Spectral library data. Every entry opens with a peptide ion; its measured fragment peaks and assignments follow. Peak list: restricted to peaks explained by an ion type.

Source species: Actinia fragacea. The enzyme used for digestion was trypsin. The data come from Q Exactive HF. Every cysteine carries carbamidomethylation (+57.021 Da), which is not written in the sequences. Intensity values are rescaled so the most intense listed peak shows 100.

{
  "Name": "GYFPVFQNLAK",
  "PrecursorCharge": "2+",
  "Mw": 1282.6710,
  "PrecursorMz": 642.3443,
  "Mz": [101.071, 120.081, 129.102, 130.086, 136.075, 147.112, 169.133, 193.096, 197.128, 217.133, 218.149, 221.091, 245.127, 314.206, 344.196, 390.174, 445.275, 458.764, 532.298, 573.333, 586.294, 699.379, 720.401, 819.469, 899.495, 916.521, 1063.593],
  "intensity": [5, 100, 10, 4, 19, 11, 20, 32, 11, 3, 4, 20, 5, 3, 3, 3, 6, 26, 5, 6, 5, 7, 34, 17, 4, 60, 3],
  "ion": ["imm(Q)", "imm(F)", "y1-H2O", "y1-NH3", "imm(Y)", "y1", "int. PV-CO", "a2", "int. PV", "int. FP-CO", "y2", "b2", "int. FP", "y3-NH3", "int. FPV", "int. FQN", "y4", "y8 2+", "y9 2+", "y5", "int. PVFQN", "int. PVFQNL", "y6", "y7", "y8-NH3", "y8", "y9"]
}
Estimated confidence: 99%